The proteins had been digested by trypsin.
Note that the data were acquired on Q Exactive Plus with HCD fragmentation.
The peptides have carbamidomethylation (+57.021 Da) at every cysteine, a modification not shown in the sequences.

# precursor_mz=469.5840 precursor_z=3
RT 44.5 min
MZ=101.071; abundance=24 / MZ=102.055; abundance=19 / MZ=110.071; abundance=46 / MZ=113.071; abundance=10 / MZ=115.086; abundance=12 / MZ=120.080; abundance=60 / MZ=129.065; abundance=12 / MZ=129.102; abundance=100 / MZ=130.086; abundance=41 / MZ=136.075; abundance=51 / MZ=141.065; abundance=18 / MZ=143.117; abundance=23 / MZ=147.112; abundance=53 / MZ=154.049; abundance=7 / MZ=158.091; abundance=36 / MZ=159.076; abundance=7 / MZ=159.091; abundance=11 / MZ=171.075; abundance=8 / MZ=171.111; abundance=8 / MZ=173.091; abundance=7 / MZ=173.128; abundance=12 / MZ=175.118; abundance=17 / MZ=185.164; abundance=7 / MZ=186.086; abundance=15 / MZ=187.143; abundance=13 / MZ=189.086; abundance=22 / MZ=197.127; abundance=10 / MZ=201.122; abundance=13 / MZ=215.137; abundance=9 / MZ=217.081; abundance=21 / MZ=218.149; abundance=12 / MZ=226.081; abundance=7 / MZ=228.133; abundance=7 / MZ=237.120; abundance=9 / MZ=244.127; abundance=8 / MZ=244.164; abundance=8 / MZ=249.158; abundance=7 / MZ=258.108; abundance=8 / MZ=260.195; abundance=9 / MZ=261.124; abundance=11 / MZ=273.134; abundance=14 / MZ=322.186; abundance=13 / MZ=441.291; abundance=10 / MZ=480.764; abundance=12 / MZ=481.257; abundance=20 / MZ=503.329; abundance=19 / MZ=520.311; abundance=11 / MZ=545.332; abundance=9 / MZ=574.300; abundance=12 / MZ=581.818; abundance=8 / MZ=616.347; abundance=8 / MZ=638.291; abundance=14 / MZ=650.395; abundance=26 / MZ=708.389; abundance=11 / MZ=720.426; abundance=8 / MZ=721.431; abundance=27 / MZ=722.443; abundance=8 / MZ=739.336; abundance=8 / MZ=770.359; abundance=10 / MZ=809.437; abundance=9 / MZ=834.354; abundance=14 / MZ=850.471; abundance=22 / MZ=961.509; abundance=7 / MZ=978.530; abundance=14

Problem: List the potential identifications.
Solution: NASGVQEAFTVRK
Reliability: 0.99

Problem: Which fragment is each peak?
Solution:
mz,ion
101.071,imm. Q
102.055,imm. E
120.080,imm. F
129.102,y1-H2O
130.086,y1-NH3
147.112,y1
158.091,a2
186.086,b2
244.127,internal SGV
480.764,y8-H2O 2+
481.257,y8-NH3 2+
503.329,y4
650.395,y5
721.431,y6
739.336,b8-H2O
850.471,y7
961.509,y8-NH3
978.530,y8

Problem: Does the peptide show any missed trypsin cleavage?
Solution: 1 missed, following R12.

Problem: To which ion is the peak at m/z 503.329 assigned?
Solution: The peak at m/z 503.329 is y4: the last 4 residues (TVRK), charge 1+.

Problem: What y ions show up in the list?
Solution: y1, y4, y5, y6, y7 and y8.

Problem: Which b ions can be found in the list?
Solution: b2.